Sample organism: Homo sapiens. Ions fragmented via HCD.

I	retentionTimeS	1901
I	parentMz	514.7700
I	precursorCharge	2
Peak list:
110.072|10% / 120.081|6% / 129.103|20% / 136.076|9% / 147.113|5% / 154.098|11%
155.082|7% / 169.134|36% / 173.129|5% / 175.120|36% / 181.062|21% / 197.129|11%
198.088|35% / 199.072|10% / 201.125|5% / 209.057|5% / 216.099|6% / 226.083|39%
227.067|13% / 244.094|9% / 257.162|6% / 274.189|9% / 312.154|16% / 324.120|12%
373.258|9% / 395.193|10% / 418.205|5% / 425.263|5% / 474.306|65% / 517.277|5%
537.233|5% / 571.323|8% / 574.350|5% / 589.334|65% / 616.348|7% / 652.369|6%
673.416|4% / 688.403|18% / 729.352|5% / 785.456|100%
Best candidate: QDPVDTVVR (prob. 90%)
Modifications: none
Molecular formula: C43H73N13O16
Mass error: -4.3 ppm
Bonds covered: 7 of 8
From protein: Zinc finger FYVE domain-containing protein 1 (ZFYVE1, Q9HBF4)
Species: Homo sapiens
Neutral mass: 1027.525 Da
Residues whose order the peaks leave open: Q1-D2
Explained peaks: y7 (785.456); y4 (474.306); y5 (589.334); b2-18 (226.083); int PV-28 (169.134); y1 (175.120); y6 (688.403); b2-17 (227.067); b3-17 (324.120); int PV (197.129); b2 (244.094); y2 (274.189); y3 (373.258); y5-18 (571.323); a2 (216.099); y2-17 (257.162); int TV (201.125); b5-18 (537.233); int TV-28 (173.129)